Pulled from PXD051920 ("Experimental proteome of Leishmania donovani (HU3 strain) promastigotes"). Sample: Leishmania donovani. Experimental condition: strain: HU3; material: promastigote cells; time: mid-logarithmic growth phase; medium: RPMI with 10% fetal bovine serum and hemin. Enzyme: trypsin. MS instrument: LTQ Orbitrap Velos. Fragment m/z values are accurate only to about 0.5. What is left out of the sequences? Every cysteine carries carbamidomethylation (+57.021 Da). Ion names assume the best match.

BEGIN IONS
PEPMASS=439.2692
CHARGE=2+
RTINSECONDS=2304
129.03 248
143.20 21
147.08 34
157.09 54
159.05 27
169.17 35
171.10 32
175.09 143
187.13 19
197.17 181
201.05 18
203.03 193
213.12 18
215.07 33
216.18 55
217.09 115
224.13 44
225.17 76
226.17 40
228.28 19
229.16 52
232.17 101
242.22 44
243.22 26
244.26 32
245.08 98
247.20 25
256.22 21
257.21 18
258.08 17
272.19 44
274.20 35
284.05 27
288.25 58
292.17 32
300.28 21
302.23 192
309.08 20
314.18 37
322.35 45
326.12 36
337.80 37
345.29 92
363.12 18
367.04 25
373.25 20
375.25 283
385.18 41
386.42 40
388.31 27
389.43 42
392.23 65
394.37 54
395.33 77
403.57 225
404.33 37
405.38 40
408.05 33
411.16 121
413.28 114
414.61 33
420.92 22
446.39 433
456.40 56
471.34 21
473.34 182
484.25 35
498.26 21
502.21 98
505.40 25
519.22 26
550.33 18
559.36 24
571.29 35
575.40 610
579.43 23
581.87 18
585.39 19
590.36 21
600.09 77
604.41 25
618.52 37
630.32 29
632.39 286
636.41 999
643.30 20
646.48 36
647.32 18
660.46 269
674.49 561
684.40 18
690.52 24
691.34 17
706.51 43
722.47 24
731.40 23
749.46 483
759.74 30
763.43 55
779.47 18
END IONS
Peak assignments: y1 +R (175.09), y2 +G (232.17), y3 +I (345.29), y4 +Q (473.34), y5 +Y (636.41), y6 +I (749.46), y6++ (375.25), b2 +KI (242.22), b3 +Y (405.38), b5 +QI (646.48), b2-H2O (224.13), b2-NH3 (225.17), b3-NH3 (388.31), b5 iso1 (647.32)
Match: KIYQIGR
ID confidence: 0.99
Other candidates: none
Molecular formula: C40H68N12O10 | Calculated monoisotopic mass: 876.5181 Da | Backbone bonds with an ion: 6 of 6 | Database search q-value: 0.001